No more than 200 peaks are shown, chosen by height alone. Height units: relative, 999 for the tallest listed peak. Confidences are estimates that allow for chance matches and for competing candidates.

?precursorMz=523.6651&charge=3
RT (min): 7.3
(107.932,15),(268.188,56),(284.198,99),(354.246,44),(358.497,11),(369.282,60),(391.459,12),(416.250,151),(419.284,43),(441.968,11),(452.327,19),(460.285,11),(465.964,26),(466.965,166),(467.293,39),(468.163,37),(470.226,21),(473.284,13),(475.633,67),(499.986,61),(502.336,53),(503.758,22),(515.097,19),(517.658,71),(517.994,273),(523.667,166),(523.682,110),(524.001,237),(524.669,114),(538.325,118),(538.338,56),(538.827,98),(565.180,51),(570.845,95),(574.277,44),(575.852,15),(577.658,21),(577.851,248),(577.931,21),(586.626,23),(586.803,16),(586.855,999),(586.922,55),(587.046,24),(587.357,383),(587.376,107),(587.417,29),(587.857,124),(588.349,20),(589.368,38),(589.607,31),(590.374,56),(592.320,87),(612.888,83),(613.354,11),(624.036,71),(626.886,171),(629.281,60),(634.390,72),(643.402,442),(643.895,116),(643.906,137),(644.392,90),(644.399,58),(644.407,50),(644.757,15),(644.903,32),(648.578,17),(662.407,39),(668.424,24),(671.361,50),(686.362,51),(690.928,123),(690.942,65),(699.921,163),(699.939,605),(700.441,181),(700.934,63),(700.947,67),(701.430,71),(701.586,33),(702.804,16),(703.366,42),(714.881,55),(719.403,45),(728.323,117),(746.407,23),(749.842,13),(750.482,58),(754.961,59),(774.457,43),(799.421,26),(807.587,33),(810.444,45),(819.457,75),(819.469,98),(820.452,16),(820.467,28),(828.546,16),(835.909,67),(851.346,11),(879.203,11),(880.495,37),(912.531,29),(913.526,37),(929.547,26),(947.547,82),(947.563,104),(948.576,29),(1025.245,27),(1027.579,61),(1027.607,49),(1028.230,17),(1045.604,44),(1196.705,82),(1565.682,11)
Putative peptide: AVLLPKKTESQKVK
ID confidence: confident, 99%
Modified residues: none
Formula: C71H129N19O20
Monoisotopic mass: 1567.9661 Da
Intensity explained: 55%
Bond coverage: 10 of 13
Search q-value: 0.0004
Protein match: Histone H2A.J (H2aj, Q8R1M2)
Residues: 114-127
Protein's organism: Mus musculus
Ions assigned:
- b3, 284.198
- internal LLPK, 452.327
- y12+++, 466.965
- y13+++, 499.986
- y4, 502.336
- precursor-H2O+++, 517.658
- precursor-NH3+++, 517.994
- precursor+++, 523.667
- precursor+++ 13C, 524.001
- y9++, 538.325
- y9++ 13C, 538.827
- y10-H2O++, 577.851
- y10++, 586.855
- y10++ 13C, 587.357
- y10++ 13C2, 587.857
- y5, 589.368
- y11-H2O++, 634.390
- y11++, 643.402
- y11++ 13C, 643.906
- y11++ 13C2, 644.407
- y11++ 13C3, 644.903
- b12++, 662.407
- y12-H2O++, 690.928
- y12++, 699.939
- y12++ 13C, 700.441
- y12++ 13C2, 700.947
- y7, 819.457
- y7 13C, 820.467
- y8-H2O, 929.547
- y8, 947.547

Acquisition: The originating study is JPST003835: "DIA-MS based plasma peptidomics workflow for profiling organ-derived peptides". Species: Mus musculus. Conditions of this sample: material: liver; extract: endogenous peptide extract. Proteolytic digestion was not part of the sample preparation. Which instrument? timsTOF HT.